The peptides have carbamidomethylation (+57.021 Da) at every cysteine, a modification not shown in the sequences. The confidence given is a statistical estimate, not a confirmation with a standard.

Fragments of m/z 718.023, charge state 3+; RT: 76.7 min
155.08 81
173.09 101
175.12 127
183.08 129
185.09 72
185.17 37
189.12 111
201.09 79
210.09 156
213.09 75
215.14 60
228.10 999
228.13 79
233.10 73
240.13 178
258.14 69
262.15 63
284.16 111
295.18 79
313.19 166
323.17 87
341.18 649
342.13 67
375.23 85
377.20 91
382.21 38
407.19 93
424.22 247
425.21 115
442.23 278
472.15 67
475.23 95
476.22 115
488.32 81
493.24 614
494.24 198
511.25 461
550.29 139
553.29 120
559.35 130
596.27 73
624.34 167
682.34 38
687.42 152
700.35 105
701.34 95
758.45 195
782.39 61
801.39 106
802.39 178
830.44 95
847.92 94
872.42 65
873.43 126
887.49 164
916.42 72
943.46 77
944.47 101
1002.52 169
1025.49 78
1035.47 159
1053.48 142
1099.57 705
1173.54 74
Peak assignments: y1 175.12 | y2 262.15 | y3 375.23 | y4 488.32 | y5 559.35 | y6 687.42 | y7 758.45 | y8 887.49 | y9 1002.52 | y10 1099.57 | y10^2 550.29 | y15^2 847.92 | b2 201.09 | b6 700.35 | b8 916.42 | b9 1053.48 | b2-18 183.08 | b6-18 682.34 | b9-18 1035.47 | a2 173.09 | a9 1025.49 | int. QAI 313.19 | int. PDQ(deam) 342.13
Candidate peptides:
1) EAEKLESEHPDQ(deam)AQAILSR	99%
Mods: deamidation on Q12
Chemical formula: C90H146N26O35
Calculated mass: 2151.0444 Da
Backbone bonds with an ion: 14 of 18
Source protein: Spectrin beta chain, non-erythrocytic 1 (Sptbn1, Q62261)
Protein positions: 1018-1036
Measured neutral mass: 2151.047 Da
Order not fixed by the main ion series: E1-A2, E3-K4, L5-E6, S7-E8

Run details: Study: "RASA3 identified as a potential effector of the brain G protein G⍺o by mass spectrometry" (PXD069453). The sample was obtained from Mus musculus. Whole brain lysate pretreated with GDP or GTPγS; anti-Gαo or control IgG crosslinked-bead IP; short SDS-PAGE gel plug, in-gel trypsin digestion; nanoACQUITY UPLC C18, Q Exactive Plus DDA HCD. Recorded for this sample: material: whole brain lysate immunoprecipitate; treatment: control IgG IP; extract: gel plug in-gel tryptic digest. Peptides were generated by digestion with trypsin. The data come from Q Exactive Plus.